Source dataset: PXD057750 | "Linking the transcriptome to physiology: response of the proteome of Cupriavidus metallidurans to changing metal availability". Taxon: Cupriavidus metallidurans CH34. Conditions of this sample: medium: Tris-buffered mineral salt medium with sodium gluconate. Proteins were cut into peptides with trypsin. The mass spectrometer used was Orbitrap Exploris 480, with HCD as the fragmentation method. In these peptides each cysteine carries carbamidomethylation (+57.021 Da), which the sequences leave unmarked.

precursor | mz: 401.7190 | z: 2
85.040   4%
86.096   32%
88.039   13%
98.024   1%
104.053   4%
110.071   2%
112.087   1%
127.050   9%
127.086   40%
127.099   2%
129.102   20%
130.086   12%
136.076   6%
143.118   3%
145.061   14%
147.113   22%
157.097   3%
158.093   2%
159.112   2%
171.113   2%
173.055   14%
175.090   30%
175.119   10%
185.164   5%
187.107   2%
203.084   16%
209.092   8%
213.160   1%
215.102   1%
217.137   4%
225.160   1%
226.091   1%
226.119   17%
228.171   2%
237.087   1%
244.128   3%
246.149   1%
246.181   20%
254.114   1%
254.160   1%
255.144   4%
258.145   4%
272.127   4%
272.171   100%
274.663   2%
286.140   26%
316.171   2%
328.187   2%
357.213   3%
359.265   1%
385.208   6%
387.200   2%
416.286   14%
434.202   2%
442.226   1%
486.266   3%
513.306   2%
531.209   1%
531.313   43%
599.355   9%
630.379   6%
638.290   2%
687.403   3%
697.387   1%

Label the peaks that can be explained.
mz,ion
147.113,y1+ +K
246.181,y2+ +V
359.265,y3+ +L
416.286,y4+ +G
531.313,y5+ +D
630.379,y6+ +V
687.403,y7+ +G
173.055,b2+ +DG
272.127,b3+ +V
129.102,y1-H2O+
130.086,y1-NH3+
228.171,y2-H2O+
513.306,y5-H2O+
254.114,b3-H2O+
88.039,a1+
145.061,a2+
244.128,a3+
286.140,DGL internal
385.208,VDGL internal
86.096,Imm-L/I

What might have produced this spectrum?
DGVDGLVK (very strong)
Likely also present: AMLVDPR/2 at m/z 401.22, with y1+ 175.119, b2+ 203.084, y2+ 272.171, b3+ 316.171, y3+ 387.200, y4+ 486.266, y5+ 599.355